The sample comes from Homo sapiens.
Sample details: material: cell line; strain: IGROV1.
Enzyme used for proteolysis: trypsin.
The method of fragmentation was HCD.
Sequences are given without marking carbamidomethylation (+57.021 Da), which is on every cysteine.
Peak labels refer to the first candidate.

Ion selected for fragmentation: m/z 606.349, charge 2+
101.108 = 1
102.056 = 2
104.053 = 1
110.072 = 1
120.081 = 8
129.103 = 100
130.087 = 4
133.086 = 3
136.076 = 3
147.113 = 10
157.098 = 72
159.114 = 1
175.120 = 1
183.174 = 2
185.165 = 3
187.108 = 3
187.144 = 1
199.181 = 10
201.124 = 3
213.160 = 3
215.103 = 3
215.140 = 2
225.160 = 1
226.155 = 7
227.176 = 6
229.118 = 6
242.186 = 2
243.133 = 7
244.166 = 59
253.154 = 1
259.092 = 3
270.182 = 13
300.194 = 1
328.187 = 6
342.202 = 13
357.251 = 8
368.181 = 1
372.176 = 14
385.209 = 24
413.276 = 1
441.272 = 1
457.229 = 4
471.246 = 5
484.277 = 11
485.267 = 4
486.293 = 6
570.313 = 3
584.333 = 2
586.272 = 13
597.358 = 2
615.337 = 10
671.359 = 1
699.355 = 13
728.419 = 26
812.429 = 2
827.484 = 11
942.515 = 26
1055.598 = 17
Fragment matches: 129.103 a1; 157.098 b1; 244.166 y2; 942.515 y8; 728.419 y6; 385.209 b3; 1055.598 y9; 372.176 internal LEE; 270.182 b2; 342.202 internal VLE; 827.484 y7; 484.277 b4; 615.337 y5; 147.113 y1; 357.251 y3; 226.155 y2-H2O; 243.133 internal LE; 328.187 internal LDV; 229.118 internal LD; 486.293 y4; 471.246 internal VLEE; 457.229 internal DVLE; 130.087 y1-NH3; 187.108 internal DV-CO; 213.160 internal VL; 259.092 internal EE; 201.124 internal LD-CO; 185.165 internal VL-CO; 215.103 internal DV; 215.140 internal LE-CO; 102.056 imm E; 242.186 a2; 597.358 b5; 441.272 internal LDVL; 101.108 imm K
Possible identities:
- (carb)-ILDVLEEIPK - firm, 99%
PTMs: carbamylation on the N-terminus | Chemical formula: C55H94N12O18 | Theoretical neutral mass: 1210.6809 Da | Backbone bonds with an ion: 9 of 9 | From protein: NADH dehydrogenase [ubiquinone] 1 alpha subcomplex subunit 5 (NDUFA5, Q16718) | Protein positions: 31-40 | Taxon: Homo sapiens | Order taken from the database: none